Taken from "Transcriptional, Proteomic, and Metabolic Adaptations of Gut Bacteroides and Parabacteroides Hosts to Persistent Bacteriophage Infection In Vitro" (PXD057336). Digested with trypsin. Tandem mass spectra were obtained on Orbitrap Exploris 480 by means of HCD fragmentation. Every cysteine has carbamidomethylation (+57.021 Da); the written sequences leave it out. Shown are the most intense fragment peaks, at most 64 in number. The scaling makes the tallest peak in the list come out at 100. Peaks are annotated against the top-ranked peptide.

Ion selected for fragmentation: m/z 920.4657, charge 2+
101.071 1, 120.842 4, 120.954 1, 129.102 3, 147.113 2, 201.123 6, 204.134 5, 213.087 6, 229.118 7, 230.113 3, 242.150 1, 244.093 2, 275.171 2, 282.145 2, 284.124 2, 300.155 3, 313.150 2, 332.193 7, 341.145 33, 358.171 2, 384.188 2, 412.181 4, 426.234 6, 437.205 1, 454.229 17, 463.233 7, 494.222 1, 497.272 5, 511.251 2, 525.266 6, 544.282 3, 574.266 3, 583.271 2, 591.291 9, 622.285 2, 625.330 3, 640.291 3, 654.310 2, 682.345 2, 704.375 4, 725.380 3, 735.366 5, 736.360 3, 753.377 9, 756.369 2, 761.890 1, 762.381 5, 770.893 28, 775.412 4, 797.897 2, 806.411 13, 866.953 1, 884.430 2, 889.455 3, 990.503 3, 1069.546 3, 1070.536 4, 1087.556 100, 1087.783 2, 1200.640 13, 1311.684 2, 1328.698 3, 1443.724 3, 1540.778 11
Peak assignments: [(147.113, "y1+"), (204.134, "y2+"), (275.171, "y3+"), (332.193, "y4+"), (463.233, "y5+"), (591.291, "y6+"), (704.375, "y7+"), (775.412, "y8+"), (889.455, "y9+"), (990.503, "y10+"), (1087.556, "y11+"), (544.282, "y11++"), (1200.640, "y12+"), (1328.698, "y13+"), (1443.724, "y14+"), (1540.778, "y15+"), (770.893, "y15++"), (806.411, "y16++"), (229.118, "b2+"), (300.155, "b3+"), (640.291, "b6+"), (753.377, "b7+"), (129.102, "y1-H2O+"), (574.266, "y6-NH3+"), (1069.546, "y11-H2O+"), (1070.536, "y11-NH3+"), (761.890, "y15-H2O++"), (762.381, "y15-NH3++"), (797.897, "y16-NH3++"), (282.145, "b3-H2O+"), (494.222, "b5-H2O+"), (622.285, "b6-H2O+"), (735.366, "b7-H2O+"), (201.123, "a2+"), (725.380, "a7+"), (213.087, "internal PD"), (242.150, "internal QL"), (244.093, "internal DQ"), (284.124, "internal APD"), (313.150, "internal PTN"), (341.145, "internal PDQ"), (384.188, "internal PTNA"), (412.181, "internal APDQ"), (426.234, "internal LPTN"), (454.229, "internal PDQL"), (497.272, "internal PTNAI"), (625.330, "internal PTNAIQ"), (101.071, "imm Q")]
Suggested sequence: EVAPDQLPTNAIQMGAGK, 0.99
Modifications: none
Chemical formula: C78H130N22O27S
Matched intensity: 91%
Bond coverage: 16 of 17
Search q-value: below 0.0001
Measured neutral mass: 1838.917 Da